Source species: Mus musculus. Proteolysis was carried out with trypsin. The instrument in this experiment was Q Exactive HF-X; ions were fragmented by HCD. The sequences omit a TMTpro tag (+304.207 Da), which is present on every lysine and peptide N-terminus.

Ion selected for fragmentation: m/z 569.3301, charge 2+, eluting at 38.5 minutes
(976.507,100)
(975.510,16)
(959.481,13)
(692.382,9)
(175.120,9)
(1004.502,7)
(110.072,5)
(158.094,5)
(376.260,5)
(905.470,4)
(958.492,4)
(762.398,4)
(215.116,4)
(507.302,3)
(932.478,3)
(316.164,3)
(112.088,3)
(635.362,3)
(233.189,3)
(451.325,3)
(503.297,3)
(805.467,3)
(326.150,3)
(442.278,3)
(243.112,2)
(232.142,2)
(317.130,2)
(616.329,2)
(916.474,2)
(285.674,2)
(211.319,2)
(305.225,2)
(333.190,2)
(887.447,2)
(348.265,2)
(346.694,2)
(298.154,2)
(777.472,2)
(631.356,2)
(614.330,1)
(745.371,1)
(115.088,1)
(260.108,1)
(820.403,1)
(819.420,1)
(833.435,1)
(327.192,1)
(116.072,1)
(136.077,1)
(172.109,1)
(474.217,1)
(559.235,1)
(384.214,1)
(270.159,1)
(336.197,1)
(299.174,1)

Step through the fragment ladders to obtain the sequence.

The precursor's neutral mass is 1136.646 Da, given m/z 569.3301 and charge 2+.

y ions, from the C-terminus, starting at water plus a proton (19.018):
y1 175.120: +156.102 = R
y2 232.142: +57.022 = G
y3 333.190: +101.048 = T
y5 503.297: +170.107 = a gap, perhaps A + V, or G + L/I
y6 631.356: +128.059 = Q
y7 762.398: +131.042 = M
Spacing between the final y ion and MH+: 375.25 = A with the terminal +304.21

With a proton (1.007) as the starting point, the b ladder from the N-terminus reads:
b 692.382: +691.375 = a stretch of undetermined residues
b 805.467: +113.085 = L/I
Subtracting water and the last b ion from MH+: 314.18 = a stretch of undetermined residues

Joining the ladders at b 692.382 and y 503.297: 57.02 = G

The matched peptide reads AMQGLTGR and has a calculated mass of 1136.630 Da. Caveat: nothing in these steps tells L from I.

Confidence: near certain, 99%
Annotation:
- 175.12: y1
- 232.14: y2
- 333.19: y3
- 503.30: y5
- 631.36: y6
- 762.40: y7
- 692.38: b4
- 805.47: b5
- 158.09: y1-NH3
- 215.12: y2-NH3
- 316.16: y3-NH3
- 614.33: y6-NH3
- 745.37: y7-NH3
- 777.47: a5
- 299.17: QGL internal
- 317.13: MQG internal
- 112.09: imm(R-NH3)